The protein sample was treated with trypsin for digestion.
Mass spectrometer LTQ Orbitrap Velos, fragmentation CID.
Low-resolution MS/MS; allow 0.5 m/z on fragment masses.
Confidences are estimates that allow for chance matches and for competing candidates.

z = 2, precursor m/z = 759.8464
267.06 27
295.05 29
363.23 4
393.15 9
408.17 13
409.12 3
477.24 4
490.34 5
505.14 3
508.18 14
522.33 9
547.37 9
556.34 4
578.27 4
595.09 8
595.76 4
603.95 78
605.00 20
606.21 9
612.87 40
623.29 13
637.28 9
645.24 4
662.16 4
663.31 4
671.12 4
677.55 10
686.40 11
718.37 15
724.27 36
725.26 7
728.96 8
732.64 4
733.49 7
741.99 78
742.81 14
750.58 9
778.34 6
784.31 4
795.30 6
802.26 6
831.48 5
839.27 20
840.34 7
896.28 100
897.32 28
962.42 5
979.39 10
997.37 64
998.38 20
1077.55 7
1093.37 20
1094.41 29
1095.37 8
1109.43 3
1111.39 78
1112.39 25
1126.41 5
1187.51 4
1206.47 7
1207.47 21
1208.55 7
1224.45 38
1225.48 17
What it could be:
1) FFLNTGDSEDFAR | 99%
Theoretical neutral mass: 1517.6787 Da
Mass error: -0.3 ppm
Intensity explained: 78%
Cleavages seen: 10 of 12
From protein: Triacylglycerol lipase (PNLIPRP1, A0A8D0X187)
Position in protein: 343-355
Organism: Sus scrofa
Precursor neutral mass: 1517.678 Da
Order not fixed by the main ion series: F11-R13
Explained peaks:
267.06: a2
295.05: b2
393.15: y3
408.17: b3
409.12: b3 iso1
505.14: b4-NH3
508.18: y4
522.33: b4
547.37: y10-H2O^2+
556.34: y10^2+
603.95: y11-H2O^2+
612.87: y11^2+
623.29: b5
637.28: y5
686.40: y12^2+
724.27: y6
725.26: y6 iso1
750.58: precursor-H2O^2+
778.34: b7-NH3
795.30: b7
839.27: y7
840.34: y7 iso1
896.28: y8
897.32: y8 iso1
979.39: y9-H2O
997.37: y9
998.38: y9 iso1
1093.37: y10-H2O
1094.41: y10-NH3
1095.37: y10-NH3 iso1
1109.43: b10-NH3
1111.39: y10
1112.39: y10 iso1
1126.41: b10
1206.47: y11-H2O
1207.47: y11-NH3
1208.55: y11-NH3 iso1
1224.45: y11
1225.48: y11 iso1